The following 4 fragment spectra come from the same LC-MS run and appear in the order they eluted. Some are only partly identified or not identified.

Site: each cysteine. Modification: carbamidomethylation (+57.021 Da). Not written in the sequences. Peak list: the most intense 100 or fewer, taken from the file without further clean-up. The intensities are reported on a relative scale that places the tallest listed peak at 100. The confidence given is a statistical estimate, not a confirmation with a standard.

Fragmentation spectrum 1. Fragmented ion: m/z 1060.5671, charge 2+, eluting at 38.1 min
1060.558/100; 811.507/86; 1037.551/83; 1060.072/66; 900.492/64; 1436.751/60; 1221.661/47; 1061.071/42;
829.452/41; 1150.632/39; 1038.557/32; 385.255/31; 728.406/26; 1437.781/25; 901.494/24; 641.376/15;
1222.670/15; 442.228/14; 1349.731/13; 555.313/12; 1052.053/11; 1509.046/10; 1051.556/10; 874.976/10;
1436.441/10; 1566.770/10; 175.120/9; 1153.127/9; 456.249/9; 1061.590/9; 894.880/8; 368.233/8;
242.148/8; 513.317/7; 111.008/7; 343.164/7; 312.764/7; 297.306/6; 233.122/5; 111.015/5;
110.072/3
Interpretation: AAVEALQSQALHATSQQPLR at M+1
Est. probability: 0.90
Modifications: none
Chemical formula: C90H151N29O30
Matched intensity: 65%
Observed mass: 2119.120 Da (M+1 peak)
Explained peaks:
110.072 → imm(H)
175.120 → y1
242.148 → b3
368.233 → y3-NH3
385.255 → y3
442.228 → b5
513.317 → y4
555.313 → b6
641.376 → y5
728.406 → y6
829.452 → y7
874.976 → y16++
900.492 → y8
901.494 → y8 M+1
1037.551 → y9
1038.557 → y9 M+1
1051.556 → prec-NH3++
1052.053 → prec-NH3++ M+1
1060.072 → prec++
1150.632 → y10
1221.661 → y11
1222.670 → y11 M+1
1349.731 → y12
1436.751 → y13

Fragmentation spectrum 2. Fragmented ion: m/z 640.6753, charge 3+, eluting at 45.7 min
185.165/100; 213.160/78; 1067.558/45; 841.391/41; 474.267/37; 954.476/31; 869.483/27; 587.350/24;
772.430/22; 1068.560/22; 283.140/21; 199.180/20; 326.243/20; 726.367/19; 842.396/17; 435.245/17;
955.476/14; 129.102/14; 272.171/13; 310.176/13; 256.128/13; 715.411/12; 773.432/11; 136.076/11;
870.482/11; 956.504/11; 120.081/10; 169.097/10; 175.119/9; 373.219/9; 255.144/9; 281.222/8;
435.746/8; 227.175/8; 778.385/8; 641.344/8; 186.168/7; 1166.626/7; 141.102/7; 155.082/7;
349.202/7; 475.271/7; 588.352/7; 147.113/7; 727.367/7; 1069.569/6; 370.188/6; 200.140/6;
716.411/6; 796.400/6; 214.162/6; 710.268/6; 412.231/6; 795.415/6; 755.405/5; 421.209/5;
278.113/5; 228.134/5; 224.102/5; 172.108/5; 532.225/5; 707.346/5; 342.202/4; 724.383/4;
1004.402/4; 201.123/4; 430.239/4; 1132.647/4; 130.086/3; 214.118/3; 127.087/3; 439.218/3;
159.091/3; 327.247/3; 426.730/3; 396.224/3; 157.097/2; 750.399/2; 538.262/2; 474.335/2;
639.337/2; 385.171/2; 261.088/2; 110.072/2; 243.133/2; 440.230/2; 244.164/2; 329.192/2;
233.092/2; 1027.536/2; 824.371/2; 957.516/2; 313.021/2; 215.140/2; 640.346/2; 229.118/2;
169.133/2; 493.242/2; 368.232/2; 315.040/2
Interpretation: GPGWVNLAPASPGQLTTPR at M+1
Est. probability: 0.90
Modifications: none
Chemical formula: C86H135N25O25
Matched intensity: 32%
Observed mass: 1919.004 Da (M+1 peak)
Explained peaks:
127.087 → a2
155.082 → b2
159.091 → imm(W)
175.119 → y1
255.144 → y2-NH3
256.128 → internal PAS
272.171 → y2
283.140 → internal PGQ
349.202 → y6-H2O++
373.219 → y3
396.224 → internal NLAP
426.730 → y8-NH3++
435.245 → y8++
435.746 → y8++ M+1
440.230 → internal PGWV
474.267 → y4
475.271 → y4 M+1
538.262 → internal PASPGQ
587.350 → y5
588.352 → y5 M+1
640.346 → prec+++
707.346 → b7-NH3
715.411 → y6
716.411 → y6 M+1
724.383 → b7
755.405 → y7-NH3
772.430 → y7
773.432 → y7 M+1
778.385 → b8-NH3
795.415 → b8
869.483 → y8
870.482 → y8 M+1

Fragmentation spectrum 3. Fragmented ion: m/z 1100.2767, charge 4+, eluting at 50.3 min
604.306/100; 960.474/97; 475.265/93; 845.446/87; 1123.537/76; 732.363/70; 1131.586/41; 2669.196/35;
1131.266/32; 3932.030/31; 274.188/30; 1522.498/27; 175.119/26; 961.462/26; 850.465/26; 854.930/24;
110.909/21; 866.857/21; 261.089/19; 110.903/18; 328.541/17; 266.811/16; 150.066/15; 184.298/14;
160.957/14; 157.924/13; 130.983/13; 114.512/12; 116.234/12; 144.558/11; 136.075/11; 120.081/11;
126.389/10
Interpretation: STLMDTLFNTKFEGEPATHTQPGVQLQSNTYDLQESNVR at M+1
Est. probability: 0.20
Not ruled out: STLMDTLFN[Deamidated]TKFEGEPATHTQPGVQLQSNTYDLQESNVR, probability 0.10; STLMDTLFNTKFEGEPATHTQPGVQLQ[Deamidated]SNTYDLQESNVR, probability 0.05; STLMDTLFNTKFEGEPATHTQPGVQ[Deamidated]LQSNTYDLQESNVR, probability 0.05; none of these, probability 0.60
Observed mass: 4397.078 Da (M+1 peak)
Explained peaks (first sequence):
120.081 → imm(F)
136.075 → imm(Y)
175.119 → y1
274.188 → y2
475.265 → y4
604.306 → y5
732.363 → y6
845.446 → y7
960.474 → y8
1123.537 → y9

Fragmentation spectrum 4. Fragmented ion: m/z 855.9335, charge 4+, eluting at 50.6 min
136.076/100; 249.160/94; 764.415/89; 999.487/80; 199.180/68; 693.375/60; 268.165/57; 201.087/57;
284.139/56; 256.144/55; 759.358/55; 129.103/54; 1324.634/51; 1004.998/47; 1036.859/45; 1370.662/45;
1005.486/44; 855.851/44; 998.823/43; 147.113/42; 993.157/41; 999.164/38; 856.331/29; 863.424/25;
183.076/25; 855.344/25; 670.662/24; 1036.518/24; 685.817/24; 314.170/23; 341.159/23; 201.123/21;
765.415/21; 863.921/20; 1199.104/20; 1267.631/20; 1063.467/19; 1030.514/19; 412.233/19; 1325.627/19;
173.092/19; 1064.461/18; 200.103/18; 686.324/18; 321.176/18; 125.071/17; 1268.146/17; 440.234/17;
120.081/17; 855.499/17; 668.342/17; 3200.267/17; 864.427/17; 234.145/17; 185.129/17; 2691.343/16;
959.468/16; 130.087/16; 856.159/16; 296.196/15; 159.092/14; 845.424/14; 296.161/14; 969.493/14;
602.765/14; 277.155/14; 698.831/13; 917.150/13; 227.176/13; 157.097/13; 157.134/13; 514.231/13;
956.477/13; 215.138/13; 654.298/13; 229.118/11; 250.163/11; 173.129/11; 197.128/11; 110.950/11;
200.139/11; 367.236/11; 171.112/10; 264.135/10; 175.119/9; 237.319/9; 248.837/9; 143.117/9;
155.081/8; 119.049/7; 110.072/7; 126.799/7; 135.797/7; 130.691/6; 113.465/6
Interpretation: EALLSSAVDHGSDEVKFRQDLMNIAGTTLSSK at M+1
Est. probability: 0.90
Modifications: none
Chemical formula: C145H239N41O52S
Matched intensity: 24%
Observed mass: 3419.705 Da (M+1 peak)
Explained peaks:
110.072 → imm(H)
120.081 → imm(F)
129.103 → y1-H2O
130.087 → y1-NH3
147.113 → y1
173.092 → a2
183.076 → b2-H2O
201.087 → b2
234.145 → y2
296.161 → b3-H2O
314.170 → b3
321.176 → y3
693.375 → y7
764.415 → y8
765.415 → y8 M+1
845.424 → y23+++
1005.486 → b10-H2O
1199.104 → y22++
1267.631 → y23++

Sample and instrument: The sample derives from Homo sapiens. Digestion of the proteins employed trypsin. Fragmentation | HCD.